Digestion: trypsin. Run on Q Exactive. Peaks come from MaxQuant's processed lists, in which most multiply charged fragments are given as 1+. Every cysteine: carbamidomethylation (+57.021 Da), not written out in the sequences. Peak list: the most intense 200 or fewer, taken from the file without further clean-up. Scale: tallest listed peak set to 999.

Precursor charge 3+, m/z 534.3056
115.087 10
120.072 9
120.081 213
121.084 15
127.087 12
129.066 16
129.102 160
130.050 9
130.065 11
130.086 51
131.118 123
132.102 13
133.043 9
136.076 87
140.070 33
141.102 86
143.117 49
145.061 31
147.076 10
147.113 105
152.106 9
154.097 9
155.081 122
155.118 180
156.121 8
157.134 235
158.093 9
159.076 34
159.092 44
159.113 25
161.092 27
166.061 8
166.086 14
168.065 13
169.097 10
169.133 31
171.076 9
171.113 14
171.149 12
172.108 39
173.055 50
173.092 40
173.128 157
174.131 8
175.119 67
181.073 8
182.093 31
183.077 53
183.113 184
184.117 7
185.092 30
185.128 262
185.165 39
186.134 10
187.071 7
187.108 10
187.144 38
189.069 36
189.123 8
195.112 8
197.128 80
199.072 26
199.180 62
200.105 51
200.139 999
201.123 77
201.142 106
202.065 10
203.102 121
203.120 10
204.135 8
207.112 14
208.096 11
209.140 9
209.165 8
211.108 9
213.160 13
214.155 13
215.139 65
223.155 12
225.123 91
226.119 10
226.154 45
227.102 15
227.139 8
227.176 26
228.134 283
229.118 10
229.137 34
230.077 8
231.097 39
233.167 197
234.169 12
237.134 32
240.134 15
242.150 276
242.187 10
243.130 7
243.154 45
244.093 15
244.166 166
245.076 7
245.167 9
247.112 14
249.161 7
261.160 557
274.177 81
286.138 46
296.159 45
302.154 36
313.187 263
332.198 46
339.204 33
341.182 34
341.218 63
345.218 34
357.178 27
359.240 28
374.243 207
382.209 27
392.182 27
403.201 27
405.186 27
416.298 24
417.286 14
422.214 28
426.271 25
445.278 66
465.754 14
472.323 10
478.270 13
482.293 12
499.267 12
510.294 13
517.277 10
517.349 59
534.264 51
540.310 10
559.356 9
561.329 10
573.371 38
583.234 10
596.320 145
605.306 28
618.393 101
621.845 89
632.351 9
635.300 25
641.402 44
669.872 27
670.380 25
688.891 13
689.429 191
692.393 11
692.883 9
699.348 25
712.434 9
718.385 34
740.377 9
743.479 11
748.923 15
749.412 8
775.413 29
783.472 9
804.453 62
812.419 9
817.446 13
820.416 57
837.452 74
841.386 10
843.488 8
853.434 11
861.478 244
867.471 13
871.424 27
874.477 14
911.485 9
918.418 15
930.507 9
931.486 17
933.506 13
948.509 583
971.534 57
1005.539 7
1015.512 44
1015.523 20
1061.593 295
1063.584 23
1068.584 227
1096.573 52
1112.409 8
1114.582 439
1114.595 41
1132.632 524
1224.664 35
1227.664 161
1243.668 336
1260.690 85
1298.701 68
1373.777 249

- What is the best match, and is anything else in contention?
  1) NILQALSGDATTLRK [almost certain]

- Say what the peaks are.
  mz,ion
147.113,y_1 +K
416.298,y_3 +LR
517.349,y_4 +T
618.393,y_5 +T
689.429,y_6 +A
345.218,y_6(2+)
804.453,y_7 +D
861.478,y_8 +G
948.509,y_9 +S
1061.593,y_10 +L
1132.632,y_11 +A
1260.690,y_12 +Q
1373.777,y_13 +L
228.134,b_2 +NI
341.218,b_3 +L
540.310,b_5 +QA
1298.701,b_13
129.102,y_1-H2O
130.086,y_1-NH3
930.507,y_9-H2O
931.486,y_9-NH3
465.754,y_9-H2O(2+)
1243.668,y_12-NH3
621.845,y_12-H2O(2+)
211.108,b_2-NH3
200.139,a_2
244.093,int GDA
313.187,int LQA
426.271,int ILQA
201.142,a_2 M+1
229.137,b_2 M+1